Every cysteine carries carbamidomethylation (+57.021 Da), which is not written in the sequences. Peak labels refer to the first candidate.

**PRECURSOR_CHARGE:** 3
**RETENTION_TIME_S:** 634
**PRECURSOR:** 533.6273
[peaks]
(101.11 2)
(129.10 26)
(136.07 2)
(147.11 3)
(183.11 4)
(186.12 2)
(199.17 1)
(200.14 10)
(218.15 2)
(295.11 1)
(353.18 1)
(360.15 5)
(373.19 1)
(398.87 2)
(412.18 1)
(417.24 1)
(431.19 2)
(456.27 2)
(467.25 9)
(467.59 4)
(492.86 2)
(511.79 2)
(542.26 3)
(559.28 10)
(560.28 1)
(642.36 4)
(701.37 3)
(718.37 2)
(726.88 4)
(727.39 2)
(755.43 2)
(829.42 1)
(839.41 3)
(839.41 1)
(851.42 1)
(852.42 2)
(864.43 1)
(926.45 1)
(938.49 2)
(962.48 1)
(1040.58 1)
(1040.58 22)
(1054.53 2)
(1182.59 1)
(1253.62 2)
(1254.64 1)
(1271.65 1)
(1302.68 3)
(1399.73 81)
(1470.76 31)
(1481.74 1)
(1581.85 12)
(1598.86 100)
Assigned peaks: [(101.11, "a1"), (129.10, "y1-H2O"), (147.11, "y1"), (183.11, "b2-NH3"), (200.14, "b2"), (218.15, "y2"), (360.15, "PFD internal"), (431.19, "APFD internal"), (456.27, "y8++"), (467.25, "y12+++"), (511.79, "y9-H2O++"), (542.26, "b5-NH3"), (559.28, "b5"), (642.36, "y6"), (718.37, "b13-NH3++"), (726.88, "b13++"), (1040.58, "y9"), (1302.68, "y11"), (1399.73, "y12"), (1470.76, "y13"), (1598.86, "parent")]
Rank 1: KAPFDERLPAQQAK
Estimated probability: 99%
Molecular formula: C71H115N21O21
Theoretical neutral mass: 1597.8576 Da
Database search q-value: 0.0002
Observed mass: 1597.860 Da
Residues whose order the peaks leave open: F4-D5, R7-L8, P9-Q12

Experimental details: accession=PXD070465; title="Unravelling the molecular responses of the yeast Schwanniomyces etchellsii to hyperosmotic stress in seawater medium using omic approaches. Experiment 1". Schwanniomyces etchellsii was grown in freshwater-based (YPD) or seawater-based (SW-YPD) medium and sampled at different growth stages. Proteomes were compared to find molecular features behind its halotolerance. The peptides result from digestion with trypsin. Spectrometer: TripleTOF 6600+.